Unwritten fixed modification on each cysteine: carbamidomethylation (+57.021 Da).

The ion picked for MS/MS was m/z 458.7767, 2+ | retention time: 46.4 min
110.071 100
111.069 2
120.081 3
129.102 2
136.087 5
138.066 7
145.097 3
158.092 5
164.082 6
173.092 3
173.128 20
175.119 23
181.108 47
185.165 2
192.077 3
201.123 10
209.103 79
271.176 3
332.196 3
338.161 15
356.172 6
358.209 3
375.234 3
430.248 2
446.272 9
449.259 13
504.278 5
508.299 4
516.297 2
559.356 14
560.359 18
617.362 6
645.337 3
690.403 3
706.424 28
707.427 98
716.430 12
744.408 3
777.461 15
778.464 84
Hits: {"TVVILTDR": "probable"}
Modified residues: none; Elemental formula: C40H73N11O13; Explained intensity: 12%; Bonds covered: 4 of 7; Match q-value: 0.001; Protein: Mitochondrial import inner membrane translocase subunit TIM50 (A0A0F7SPV7); Location: 321-328; Neutral mass: 915.539 Da
Ions assigned:
| m/z | ion |
|---|---|
| 158.092 | y1-NH3 |
| 173.128 | a2 |
| 175.119 | y1 |
| 201.123 | b2 |
| 504.278 | y4 |
| 617.362 | y5 |
| 716.430 | y6 |
Probably co-isolated: HAFLASLR, 2+, precursor 457.76. Ions: b2 209.103, b3 356.172, y3 375.234, y4 446.272, y5 559.356, y6 706.424, y7 777.461

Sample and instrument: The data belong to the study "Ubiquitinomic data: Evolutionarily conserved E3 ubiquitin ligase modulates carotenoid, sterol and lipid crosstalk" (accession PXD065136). Species sampled: Phaffia rhodozyma. The sample: strain: CBS 6938; genotype: wild type; material: cells; time: 12 h culture; extract: K-ε-GG ubiquitin remnant peptide enrichment. Digestion protease: trypsin. Note that the data were acquired on Q Exactive HF-X with HCD fragmentation.